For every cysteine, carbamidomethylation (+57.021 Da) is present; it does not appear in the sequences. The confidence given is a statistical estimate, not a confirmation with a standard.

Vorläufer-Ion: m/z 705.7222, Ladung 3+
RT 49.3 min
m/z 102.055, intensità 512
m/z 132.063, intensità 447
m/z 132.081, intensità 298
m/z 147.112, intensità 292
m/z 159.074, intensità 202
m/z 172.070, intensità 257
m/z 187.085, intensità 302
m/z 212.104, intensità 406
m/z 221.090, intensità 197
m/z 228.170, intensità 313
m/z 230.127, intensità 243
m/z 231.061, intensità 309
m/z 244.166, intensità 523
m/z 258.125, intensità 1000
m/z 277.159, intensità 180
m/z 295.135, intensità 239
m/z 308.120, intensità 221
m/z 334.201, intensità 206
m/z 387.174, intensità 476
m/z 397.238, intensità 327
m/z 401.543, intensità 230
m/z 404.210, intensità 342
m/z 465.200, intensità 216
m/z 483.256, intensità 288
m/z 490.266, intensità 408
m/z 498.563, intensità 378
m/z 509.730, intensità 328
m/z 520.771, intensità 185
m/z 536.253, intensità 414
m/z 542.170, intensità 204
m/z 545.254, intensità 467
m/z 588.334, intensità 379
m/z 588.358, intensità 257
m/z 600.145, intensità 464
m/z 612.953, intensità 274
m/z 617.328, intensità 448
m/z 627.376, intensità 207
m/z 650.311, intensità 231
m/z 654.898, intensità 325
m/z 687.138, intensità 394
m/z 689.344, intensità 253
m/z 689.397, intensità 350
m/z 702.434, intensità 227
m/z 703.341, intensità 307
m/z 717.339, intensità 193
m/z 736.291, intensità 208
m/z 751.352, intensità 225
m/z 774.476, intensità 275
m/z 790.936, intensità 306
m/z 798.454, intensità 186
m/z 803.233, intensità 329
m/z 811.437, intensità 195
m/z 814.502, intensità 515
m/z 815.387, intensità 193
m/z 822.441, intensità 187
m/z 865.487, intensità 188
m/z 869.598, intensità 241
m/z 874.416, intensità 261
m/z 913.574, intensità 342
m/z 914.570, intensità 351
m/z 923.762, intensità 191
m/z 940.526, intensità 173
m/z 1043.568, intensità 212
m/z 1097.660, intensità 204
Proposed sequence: AWELYGSPNALVLLIAQEK (90%)
Elemental formula: C99H155N23O28; Calculated mass: 2114.1412 Da; Precursor mass error: +1.7 ppm; Share of listed intensity explained: 24%; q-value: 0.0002
Fragment assignments:
m/z 102.055, intensità 512 immonium E
m/z 132.063, intensità 447 ?
m/z 132.081, intensità 298 ?
m/z 147.112, intensità 292 y1
m/z 159.074, intensità 202 ?
m/z 172.070, intensità 257 ?
m/z 187.085, intensità 302 ?
m/z 212.104, intensità 406 ?
m/z 221.090, intensità 197 ?
m/z 228.170, intensità 313 ?
m/z 230.127, intensità 243 a2
m/z 231.061, intensità 309 ?
m/z 244.166, intensità 523 ?
m/z 258.125, intensità 1000 b2
m/z 277.159, intensità 180 ?
m/z 295.135, intensità 239 ?
m/z 308.120, intensità 221 ?
m/z 334.201, intensità 206 ?
m/z 387.174, intensità 476 ?
m/z 397.238, intensità 327 ?
m/z 401.543, intensità 230 ?
m/z 404.210, intensità 342 y3
m/z 465.200, intensità 216 ?
m/z 483.256, intensità 288 ?
m/z 490.266, intensità 408 ?
m/z 498.563, intensità 378 ?
m/z 509.730, intensità 328 ?
m/z 520.771, intensità 185 ?
m/z 536.253, intensità 414 ?
m/z 542.170, intensità 204 ?
m/z 545.254, intensità 467 ?
m/z 588.334, intensità 379 y5
m/z 588.358, intensità 257 ?
m/z 600.145, intensità 464 ?
m/z 612.953, intensità 274 ?
m/z 617.328, intensità 448 ?
m/z 627.376, intensità 207 ?
m/z 650.311, intensità 231 ?
m/z 654.898, intensità 325 y12²⁺
m/z 687.138, intensità 394 ?
m/z 689.344, intensità 253 ?
m/z 689.397, intensità 350 y13-H2O²⁺
m/z 702.434, intensità 227 ?
m/z 703.341, intensità 307 ?
m/z 717.339, intensità 193 ?
m/z 736.291, intensità 208 ?
m/z 751.352, intensità 225 ?
m/z 774.476, intensità 275 ?
m/z 790.936, intensità 306 ?
m/z 798.454, intensità 186 ?
m/z 803.233, intensità 329 ?
m/z 811.437, intensità 195 ?
m/z 814.502, intensità 515 y7
m/z 815.387, intensità 193 ?
m/z 822.441, intensità 187 ?
m/z 865.487, intensità 188 ?
m/z 869.598, intensità 241 ?
m/z 874.416, intensità 261 ?
m/z 913.574, intensità 342 y8
m/z 914.570, intensità 351 y8 M+1
m/z 923.762, intensità 191 ?
m/z 940.526, intensità 173 ?
m/z 1043.568, intensità 212 ?
m/z 1097.660, intensità 204 ?

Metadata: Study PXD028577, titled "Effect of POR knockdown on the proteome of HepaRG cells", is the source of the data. Source species: Homo sapiens. Conditions of this sample: strain: HepaRG; material: differentiated HepaRG cells. The digestion used trypsin. The measurements were made on 6550 iFunnel Q-TOF LC/MS.